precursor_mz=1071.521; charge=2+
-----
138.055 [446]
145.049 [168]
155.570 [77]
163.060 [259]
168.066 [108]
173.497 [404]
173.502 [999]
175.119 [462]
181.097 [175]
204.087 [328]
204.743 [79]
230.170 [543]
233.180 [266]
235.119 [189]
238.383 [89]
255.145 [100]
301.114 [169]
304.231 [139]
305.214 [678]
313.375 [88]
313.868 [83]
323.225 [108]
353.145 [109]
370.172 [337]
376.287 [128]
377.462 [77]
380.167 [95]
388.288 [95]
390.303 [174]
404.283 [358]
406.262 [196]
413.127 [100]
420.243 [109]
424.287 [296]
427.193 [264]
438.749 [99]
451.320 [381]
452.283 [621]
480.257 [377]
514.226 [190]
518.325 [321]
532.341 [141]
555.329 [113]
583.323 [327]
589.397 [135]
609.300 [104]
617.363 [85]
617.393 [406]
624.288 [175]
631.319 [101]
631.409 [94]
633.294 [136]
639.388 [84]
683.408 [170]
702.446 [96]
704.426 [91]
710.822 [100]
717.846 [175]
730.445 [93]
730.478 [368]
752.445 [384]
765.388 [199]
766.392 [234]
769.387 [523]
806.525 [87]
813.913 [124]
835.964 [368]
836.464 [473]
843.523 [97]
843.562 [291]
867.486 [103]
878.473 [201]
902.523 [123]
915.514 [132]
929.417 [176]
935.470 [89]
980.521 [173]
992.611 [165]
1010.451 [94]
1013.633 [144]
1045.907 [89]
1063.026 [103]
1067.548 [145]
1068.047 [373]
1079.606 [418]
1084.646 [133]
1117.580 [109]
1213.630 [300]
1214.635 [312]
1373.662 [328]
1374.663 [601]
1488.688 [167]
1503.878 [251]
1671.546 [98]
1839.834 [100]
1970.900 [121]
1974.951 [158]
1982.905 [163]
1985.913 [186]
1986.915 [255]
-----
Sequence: (tmtpro)-FMADC(cam)PHTIGVEFGTR (confidence 99%)
PTMs: a TMTpro tag on the N-terminus and carbamidomethylation on C5 | Chemical formula: C88[13C]7H145N23[15N]2O27S2 | Share of listed intensity explained: 24%
Matched peaks: 175.119 is y1, 305.214 is whole tag, 424.287 is a1, 452.283 is b1, 480.257 is y4, 555.329 is a2, 583.323 is b2, 609.300 is y5, 717.846 is b10 2+, 765.388 is y7, 769.387 is b4, 878.473 is y8, 929.417 is b5, 1213.630 is y11, 1214.635 is y11 iso1, 1373.662 is y12, 1488.688 is y13

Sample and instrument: This sample is of Rattus norvegicus origin. Sample details: material: whole brain. Enzymatic digestion was performed using trypsin. Mass spectrometer: Orbitrap Fusion. Fragmentation method: HCD.